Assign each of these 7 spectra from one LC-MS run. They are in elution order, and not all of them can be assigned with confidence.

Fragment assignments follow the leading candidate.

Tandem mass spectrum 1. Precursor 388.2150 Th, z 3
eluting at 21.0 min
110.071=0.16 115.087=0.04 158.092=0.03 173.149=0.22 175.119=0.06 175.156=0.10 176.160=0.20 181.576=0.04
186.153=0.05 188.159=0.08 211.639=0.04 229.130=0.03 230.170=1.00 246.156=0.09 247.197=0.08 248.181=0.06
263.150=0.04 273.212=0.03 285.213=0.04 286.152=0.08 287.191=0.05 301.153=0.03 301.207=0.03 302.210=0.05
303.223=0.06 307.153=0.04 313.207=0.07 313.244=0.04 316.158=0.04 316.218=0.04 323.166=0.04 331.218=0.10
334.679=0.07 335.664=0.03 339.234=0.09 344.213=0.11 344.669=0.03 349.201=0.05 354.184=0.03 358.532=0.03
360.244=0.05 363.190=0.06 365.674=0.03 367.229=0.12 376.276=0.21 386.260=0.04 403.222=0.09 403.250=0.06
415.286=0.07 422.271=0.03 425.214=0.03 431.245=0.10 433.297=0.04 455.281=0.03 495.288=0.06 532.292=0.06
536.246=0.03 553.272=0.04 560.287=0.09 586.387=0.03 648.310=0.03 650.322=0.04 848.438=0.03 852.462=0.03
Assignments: -
Assignment: unassigned

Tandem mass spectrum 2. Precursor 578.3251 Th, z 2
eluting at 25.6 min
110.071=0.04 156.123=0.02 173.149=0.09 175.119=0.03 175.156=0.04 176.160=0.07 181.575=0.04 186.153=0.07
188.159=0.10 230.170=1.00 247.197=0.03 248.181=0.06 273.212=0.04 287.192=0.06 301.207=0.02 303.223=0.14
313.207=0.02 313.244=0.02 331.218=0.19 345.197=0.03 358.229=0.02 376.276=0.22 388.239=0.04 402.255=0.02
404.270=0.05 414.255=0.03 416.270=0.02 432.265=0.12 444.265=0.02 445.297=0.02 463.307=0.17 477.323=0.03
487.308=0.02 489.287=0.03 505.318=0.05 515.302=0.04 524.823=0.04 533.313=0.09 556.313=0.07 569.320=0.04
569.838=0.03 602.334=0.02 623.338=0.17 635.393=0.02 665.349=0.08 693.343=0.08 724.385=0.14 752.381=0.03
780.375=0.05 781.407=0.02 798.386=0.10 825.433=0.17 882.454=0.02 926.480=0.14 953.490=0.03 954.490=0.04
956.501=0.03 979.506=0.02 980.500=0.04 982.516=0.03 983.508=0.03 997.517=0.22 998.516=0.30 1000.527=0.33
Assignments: {"y1": 376.276, "y2": 463.307, "y6": 825.433, "b1": 331.218, "b3": 489.287, "b5": 693.343, "b6": 780.375, "y2-H2O": 445.297, "a1": 303.223, "a5": 665.349, "a6": 752.381, "precursor-H2O(2+)": 569.320, "tag ion": 230.170}
Assignment: [TMT6plex]-TSAGM[Oxidation]SK[TMT6plex]
Estimated confidence: very weak, 15%
Close rivals: [TMT6plex]-STAGM[Oxidation]SK[TMT6plex] - very weak, 10%; none of these - moderate, 75%
These differ by one swap of neighbours.

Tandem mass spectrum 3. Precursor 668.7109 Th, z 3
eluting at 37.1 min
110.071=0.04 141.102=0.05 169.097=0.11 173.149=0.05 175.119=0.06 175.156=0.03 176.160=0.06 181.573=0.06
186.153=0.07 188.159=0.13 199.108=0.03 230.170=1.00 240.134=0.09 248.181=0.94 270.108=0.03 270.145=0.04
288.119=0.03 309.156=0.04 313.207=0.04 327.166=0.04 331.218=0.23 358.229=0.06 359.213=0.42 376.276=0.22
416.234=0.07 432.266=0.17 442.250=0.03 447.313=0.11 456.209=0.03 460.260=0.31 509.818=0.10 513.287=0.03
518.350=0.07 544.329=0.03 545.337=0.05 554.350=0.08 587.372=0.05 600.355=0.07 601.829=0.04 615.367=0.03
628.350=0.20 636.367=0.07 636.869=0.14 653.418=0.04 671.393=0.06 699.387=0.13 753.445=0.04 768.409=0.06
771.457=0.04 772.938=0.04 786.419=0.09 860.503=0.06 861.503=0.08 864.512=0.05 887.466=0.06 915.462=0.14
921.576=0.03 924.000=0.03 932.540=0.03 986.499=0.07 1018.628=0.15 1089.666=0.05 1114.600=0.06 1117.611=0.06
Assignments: -
Assignment: not identified

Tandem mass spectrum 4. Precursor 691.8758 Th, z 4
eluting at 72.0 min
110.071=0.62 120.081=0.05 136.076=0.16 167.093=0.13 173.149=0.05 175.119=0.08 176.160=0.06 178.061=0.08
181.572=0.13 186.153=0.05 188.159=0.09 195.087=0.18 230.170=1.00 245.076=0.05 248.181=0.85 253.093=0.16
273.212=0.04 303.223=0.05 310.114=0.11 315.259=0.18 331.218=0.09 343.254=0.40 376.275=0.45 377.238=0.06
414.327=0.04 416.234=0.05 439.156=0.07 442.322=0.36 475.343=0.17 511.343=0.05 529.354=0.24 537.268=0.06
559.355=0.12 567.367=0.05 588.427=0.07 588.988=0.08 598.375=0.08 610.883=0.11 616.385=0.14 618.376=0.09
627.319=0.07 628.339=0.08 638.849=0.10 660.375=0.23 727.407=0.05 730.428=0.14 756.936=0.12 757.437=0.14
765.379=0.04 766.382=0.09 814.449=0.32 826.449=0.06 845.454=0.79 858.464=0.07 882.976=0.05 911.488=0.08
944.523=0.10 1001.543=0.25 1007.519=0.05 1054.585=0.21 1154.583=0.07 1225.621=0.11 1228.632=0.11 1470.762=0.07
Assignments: -
Assignment: none found

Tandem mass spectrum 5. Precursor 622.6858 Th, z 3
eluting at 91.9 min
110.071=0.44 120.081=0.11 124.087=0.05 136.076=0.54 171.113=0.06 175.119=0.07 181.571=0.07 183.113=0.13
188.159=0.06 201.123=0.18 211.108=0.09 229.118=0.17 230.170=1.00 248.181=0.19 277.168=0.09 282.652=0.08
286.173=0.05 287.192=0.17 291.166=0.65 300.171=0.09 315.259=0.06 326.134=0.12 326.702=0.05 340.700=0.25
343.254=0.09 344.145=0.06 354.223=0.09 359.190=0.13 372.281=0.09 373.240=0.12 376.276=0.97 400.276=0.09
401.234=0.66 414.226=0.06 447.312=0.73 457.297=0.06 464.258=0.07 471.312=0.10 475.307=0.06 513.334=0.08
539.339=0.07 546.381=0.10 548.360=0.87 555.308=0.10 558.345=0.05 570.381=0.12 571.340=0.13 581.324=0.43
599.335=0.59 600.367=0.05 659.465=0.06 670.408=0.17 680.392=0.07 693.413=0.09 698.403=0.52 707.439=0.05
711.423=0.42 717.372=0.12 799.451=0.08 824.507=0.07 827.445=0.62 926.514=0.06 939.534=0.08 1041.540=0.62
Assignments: -
Assignment: unassigned

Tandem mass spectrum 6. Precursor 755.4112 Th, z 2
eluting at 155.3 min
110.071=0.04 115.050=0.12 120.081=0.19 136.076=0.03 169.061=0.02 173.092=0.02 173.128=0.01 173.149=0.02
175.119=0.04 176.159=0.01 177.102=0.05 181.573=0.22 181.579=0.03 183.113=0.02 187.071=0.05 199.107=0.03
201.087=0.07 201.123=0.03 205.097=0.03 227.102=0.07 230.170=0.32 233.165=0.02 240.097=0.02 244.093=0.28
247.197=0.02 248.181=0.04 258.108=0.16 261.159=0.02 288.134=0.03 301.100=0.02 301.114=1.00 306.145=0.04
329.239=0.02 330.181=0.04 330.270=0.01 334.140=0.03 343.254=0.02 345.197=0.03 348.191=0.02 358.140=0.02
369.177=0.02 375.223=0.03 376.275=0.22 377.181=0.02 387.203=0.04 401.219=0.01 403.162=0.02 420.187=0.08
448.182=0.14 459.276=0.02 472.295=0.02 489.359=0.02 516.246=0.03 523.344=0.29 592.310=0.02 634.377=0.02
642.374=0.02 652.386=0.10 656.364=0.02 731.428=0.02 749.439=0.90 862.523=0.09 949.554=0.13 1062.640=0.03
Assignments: -
Assignment: no peptide assigned

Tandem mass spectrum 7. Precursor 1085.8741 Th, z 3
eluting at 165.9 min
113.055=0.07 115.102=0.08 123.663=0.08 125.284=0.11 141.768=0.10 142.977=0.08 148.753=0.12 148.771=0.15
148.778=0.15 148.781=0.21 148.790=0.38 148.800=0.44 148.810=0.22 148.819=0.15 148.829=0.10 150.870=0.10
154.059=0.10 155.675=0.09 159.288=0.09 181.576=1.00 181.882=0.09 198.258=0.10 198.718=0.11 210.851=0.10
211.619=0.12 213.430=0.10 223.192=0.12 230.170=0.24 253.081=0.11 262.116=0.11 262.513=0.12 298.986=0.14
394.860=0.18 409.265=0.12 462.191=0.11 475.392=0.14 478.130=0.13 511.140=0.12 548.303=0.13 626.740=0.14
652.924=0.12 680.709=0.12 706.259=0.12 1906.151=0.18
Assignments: -
Assignment: no reliable match

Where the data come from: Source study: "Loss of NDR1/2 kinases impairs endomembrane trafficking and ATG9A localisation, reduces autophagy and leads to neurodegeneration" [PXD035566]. Taxonomy: Mus musculus. Proteins were subjected to digestion with trypsin. Instrument: Orbitrap Eclipse (fragmentation by HCD).